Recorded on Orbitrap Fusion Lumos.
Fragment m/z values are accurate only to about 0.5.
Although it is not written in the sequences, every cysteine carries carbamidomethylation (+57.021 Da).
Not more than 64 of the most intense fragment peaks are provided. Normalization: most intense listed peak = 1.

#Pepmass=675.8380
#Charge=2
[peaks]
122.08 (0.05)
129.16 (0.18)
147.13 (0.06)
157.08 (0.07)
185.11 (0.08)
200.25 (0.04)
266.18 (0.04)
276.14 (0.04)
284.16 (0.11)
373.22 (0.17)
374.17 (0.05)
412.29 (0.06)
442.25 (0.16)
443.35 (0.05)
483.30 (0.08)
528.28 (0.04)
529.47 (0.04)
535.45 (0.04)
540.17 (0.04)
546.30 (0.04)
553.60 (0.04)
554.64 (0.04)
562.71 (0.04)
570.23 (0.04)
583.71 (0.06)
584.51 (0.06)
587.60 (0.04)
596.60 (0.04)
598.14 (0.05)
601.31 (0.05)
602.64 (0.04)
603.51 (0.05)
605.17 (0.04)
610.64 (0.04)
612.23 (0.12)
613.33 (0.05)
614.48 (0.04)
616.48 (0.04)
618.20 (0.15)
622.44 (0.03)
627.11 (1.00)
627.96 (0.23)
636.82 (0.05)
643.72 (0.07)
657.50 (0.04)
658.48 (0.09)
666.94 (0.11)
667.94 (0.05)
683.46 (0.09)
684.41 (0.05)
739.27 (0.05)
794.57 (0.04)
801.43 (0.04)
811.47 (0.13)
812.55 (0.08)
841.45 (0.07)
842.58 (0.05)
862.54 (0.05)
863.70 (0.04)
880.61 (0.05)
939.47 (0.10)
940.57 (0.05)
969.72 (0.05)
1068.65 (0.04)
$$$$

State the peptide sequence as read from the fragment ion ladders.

The precursor is at m/z 675.8380, its charge is 2+, and its neutral mass is 1349.661 Da.

y ladder from the C-terminus, baseline water + proton = 19.018:
y1 147.13: +128.11 = K/Q
y2 276.14: +129.01 = E
y3 373.22: +97.08 = P
y? 540.17: +166.95 = an unresolved gap
y? 739.27: +199.10 = perhaps A + K/Q (order unknown)
y? 939.47: +200.20 = perhaps A + E, or L/I + S, or T + V (order unknown)
Last y -> MH+ (whole peptide): 411.20 = an unresolved gap

b series (read from the N-terminus; start 1.007, a proton):
b2 185.11: +184.10 = perhaps A + L/I, or P + S (order unknown)
b3 284.16: +99.05 = V
b4 412.29: +128.13 = K/Q
b5 483.30: +71.01 = A
b6 612.23: +128.93 = E
b7 683.46: +71.23 = A
b8 811.47: +128.01 = K/Q

These steps get as far as {184.10}V(K/Q)AEA(K/Q){166.95}PE(K/Q), leaving the gaps open.

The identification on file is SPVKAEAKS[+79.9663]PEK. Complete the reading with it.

Gap 184.10 -> SP (184.085)
Gap 166.95 -> S[+79.9663] (166.998)
Whole peptide: calculated 1349.659 Da, measured 1349.661.

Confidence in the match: near certain, 99%
Explained peaks: y1 +K at 147.13, y2 +E at 276.14, y3 +P at 373.22, y4 +S[+79.9663] at 540.17, y6 +AK at 739.27, y8 +AE at 939.47, b2 +SP at 185.11, b3 +V at 284.16, b4 +K at 412.29, b5 +A at 483.30, b6 +E at 612.23, b7 +A at 683.46, b8 +K at 811.47, y1-H2O at 129.16, y4-H3PO4 at 442.25, y5-H3PO4 at 570.23, y8-H3PO4 at 841.45, y10-H3PO4 at 1068.65, b3-H2O at 266.18, b9-H3PO4 at 880.61, a2 at 157.08, p-H3PO4 2+ at 627.11, p-H2O 2+ at 666.94, y3 isotope at 374.17, y4-H3PO4 isotope at 443.35, b6 isotope at 613.33, b8 isotope at 812.55, y8 isotope at 940.57